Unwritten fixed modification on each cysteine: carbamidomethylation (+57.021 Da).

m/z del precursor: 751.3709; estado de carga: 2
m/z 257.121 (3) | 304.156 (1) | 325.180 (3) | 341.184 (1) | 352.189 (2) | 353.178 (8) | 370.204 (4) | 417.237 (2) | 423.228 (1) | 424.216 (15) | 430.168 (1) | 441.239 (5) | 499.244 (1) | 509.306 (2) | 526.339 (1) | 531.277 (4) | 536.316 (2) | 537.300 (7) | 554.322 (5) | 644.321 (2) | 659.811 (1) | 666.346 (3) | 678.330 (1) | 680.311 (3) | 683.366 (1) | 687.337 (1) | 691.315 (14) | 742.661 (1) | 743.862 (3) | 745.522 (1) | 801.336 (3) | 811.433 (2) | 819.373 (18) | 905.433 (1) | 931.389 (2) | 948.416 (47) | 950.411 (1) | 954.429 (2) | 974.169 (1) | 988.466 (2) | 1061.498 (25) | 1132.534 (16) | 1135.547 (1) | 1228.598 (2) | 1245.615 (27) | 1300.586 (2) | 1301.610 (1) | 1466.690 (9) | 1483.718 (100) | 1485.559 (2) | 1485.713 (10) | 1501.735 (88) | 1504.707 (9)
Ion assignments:
  304.156 y2
  417.237 y3
  531.277 y4
  691.315 y5
  819.373 y6
  948.416 y7
  1061.498 y8
  1132.534 y9
  1245.615 y10
  687.337 y11 2+
  257.121 b2
  370.204 b3
  441.239 b4
  554.322 b5
  683.366 b6
  811.433 b7
  931.389 y7-NH3
  1228.598 y10-NH3
  678.330 y11-H2O 2+
  352.189 b3-H2O
  353.178 b3-NH3
  423.228 b4-H2O
  424.216 b4-NH3
  536.316 b5-H2O
  537.300 b5-NH3
  666.346 b6-NH3
  954.429 b8-NH3
  1501.735 precursor
Sequence: QQLAIEQCNIER
Match confidence: confident, 99%
Mods: only the fixed ones
Molecular formula: C61H104N20O22S
Error: -5.5 ppm
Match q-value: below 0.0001

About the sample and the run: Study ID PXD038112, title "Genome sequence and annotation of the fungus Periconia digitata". Taxonomy: Periconia digitata. Conditions of this sample: strain: Y3 (CNCM I-4278); material: mycelium. The digestion used trypsin. These spectra were measured on timsTOF Pro.